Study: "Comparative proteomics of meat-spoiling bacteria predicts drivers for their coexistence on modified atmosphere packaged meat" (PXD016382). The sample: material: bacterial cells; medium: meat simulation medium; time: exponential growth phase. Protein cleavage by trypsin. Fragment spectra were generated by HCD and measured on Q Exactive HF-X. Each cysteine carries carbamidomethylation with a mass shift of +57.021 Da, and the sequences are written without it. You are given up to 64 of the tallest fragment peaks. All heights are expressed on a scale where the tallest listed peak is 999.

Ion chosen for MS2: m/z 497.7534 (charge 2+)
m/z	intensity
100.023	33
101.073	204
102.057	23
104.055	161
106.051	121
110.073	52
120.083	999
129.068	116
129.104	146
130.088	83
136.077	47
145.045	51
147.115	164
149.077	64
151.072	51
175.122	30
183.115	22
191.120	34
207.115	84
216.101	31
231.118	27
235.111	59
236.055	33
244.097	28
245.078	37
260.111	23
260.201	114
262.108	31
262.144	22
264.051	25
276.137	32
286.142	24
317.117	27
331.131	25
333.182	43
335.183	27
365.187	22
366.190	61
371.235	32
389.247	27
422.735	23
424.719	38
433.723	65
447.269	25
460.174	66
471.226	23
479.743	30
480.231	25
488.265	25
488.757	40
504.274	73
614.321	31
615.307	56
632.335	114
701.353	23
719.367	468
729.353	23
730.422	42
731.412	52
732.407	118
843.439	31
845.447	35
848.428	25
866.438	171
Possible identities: {"GAFSQDEIK": "99%"}
Elemental formula: C43H67N11O16
Monoisotopic mass: 993.4767 Da
Precursor mass error: +15.6 ppm
Cleavages seen: 7 of 8
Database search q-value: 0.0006
Residues whose order the peaks leave open: G1-A2
Matched peaks:
- 101.073: a2
- 102.057: imm. E
- 120.083: imm. F
- 129.068: b2
- 129.104: y1-18
- 130.088: y1-17
- 147.115: y1
- 207.115: internal-FS-28
- 216.101: internal-SQ
- 235.111: internal-FS
- 244.097: internal-QD
- 245.078: internal-DE
- 260.201: y2
- 276.137: b3
- 331.131: internal-SQD
- 371.235: y3-18
- 389.247: y3
- 424.719: y7-18^2
- 433.723: y7^2
- 460.174: internal-SQDE
- 504.274: y4
- 614.321: y5-18
- 615.307: y5-17
- 632.335: y5
- 701.353: y6-18
- 719.367: y6
- 848.428: y7-18
- 866.438: y7